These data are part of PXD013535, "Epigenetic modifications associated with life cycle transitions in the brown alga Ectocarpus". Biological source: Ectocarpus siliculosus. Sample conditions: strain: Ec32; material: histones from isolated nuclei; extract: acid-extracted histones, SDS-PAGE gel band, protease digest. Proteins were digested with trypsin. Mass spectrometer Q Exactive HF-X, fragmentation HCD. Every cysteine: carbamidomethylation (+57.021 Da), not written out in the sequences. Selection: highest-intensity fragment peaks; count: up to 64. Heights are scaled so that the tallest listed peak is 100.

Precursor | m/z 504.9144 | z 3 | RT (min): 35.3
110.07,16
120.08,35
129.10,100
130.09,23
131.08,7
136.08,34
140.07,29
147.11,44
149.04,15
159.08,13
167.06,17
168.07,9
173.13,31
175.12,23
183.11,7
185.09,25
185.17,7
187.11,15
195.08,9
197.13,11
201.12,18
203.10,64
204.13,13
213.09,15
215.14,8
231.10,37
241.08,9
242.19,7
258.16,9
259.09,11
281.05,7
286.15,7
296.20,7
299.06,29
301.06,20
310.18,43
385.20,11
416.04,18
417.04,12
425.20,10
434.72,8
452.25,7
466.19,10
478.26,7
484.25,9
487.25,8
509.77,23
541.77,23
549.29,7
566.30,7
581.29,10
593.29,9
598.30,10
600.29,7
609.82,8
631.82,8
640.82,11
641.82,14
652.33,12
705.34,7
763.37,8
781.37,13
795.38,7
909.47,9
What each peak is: y1 +K = 147.11; y2 +G = 204.13; y5 +EM(+15.99)L = 593.29; y7(2+) +M(+15.99)K = 434.72; y8(2+) +V = 484.25; y9(2+) +D = 541.77; y11(2+) +SI = 641.82; b2 +ET = 231.10; y1-H2O = 129.10; y1-NH3 = 130.09; y2-NH3 = 187.11; y8-CH4SO(2+) = 452.25; y9-CH4SO(2+) = 509.77; y11-CH4SO(2+) = 609.82; b2-H2O = 213.09; a2 = 203.10
Possible peptides:
- ETSIDVM(+15.99)KEM(+15.99)LGK | very strong, 99%
Formula: C62H109N15O24S2
Error: +0.2 ppm
Share of listed intensity explained: 38%
Protein: Clathrin heavy chain (CHC, D7FWD1)
Measured neutral mass: 1511.721 Da